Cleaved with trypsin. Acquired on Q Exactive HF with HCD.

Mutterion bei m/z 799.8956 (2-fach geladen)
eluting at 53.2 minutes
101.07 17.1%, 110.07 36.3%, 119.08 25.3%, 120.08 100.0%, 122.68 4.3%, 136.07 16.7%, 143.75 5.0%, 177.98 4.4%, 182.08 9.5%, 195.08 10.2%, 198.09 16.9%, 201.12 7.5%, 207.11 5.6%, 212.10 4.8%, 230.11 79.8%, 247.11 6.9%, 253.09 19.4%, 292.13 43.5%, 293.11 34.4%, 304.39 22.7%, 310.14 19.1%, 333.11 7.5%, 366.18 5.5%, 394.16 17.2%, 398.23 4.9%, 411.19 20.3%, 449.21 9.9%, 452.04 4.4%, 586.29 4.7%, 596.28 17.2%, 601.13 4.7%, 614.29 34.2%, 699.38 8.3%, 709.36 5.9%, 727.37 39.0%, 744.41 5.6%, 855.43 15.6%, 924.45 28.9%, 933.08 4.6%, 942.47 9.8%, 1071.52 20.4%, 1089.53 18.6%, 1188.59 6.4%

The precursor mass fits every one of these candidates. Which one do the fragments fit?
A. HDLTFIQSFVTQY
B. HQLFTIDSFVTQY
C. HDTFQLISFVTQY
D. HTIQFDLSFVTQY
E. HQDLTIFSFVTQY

HDLTFIQSFVTQY, candidate A.

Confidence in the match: 99%
Fragment matches:
* 101.07 = Imm-Q
* 110.07 = Imm-H
* 120.08 = Imm-F
* 136.07 = Imm-Y
* 182.08 = y1
* 201.12 = int. VT
* 212.10 = int. TQ-H2O
* 230.11 = int. TQ
* 253.09 = b2
* 292.13 = y2-H2O
* 293.11 = y2-NH3
* 310.14 = y2
* 366.18 = b3
* 394.16 = y3-NH3
* 411.19 = y3
* 449.21 = b4-H2O
* 586.29 = b10-NH3++
* 596.28 = b5-H2O
* 614.29 = b5
* 699.38 = a6
* 709.36 = b12++
* 727.37 = b6
* 855.43 = b7
* 924.45 = b8-H2O
* 942.47 = b8
* 1071.52 = b9-H2O
* 1089.53 = b9
* 1188.59 = b10